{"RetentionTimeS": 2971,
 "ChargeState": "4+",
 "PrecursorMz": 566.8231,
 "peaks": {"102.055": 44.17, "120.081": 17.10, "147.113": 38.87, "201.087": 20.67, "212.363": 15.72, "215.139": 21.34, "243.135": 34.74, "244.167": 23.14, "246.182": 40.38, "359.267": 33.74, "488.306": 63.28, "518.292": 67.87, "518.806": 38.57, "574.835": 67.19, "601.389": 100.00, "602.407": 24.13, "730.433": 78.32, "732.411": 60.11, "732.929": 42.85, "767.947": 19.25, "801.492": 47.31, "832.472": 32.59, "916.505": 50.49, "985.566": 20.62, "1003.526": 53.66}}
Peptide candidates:
- PRIIRFHDIISDAEIEIVK [firm]
PTMs: none | Chemical formula: C103H170N28O29 | Bonds covered: 11 of 18 | From protein: Prolyl 4-hydroxylase subunit alpha-1 (P4HA1, P13674) | Location: 335-353 | Organism: Homo sapiens | Precursor neutral mass: 2263.263 Da
Fragment matches: 102.055 Imm-E | 120.081 Imm-F | 147.113 y1+ | 201.087 AE internal | 215.139 EI-CO internal | 243.135 EI internal | 246.182 y2+ | 359.267 y3+ | 488.306 y4+ | 518.292 b8++ | 574.835 b9++ | 601.389 y5+ | 730.433 y6+ | 732.411 b12++ | 916.505 y8+ | 1003.526 y9+

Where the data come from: The sample derives from Homo sapiens. enzyme=trypsin. Acquired with HCD fragmentation.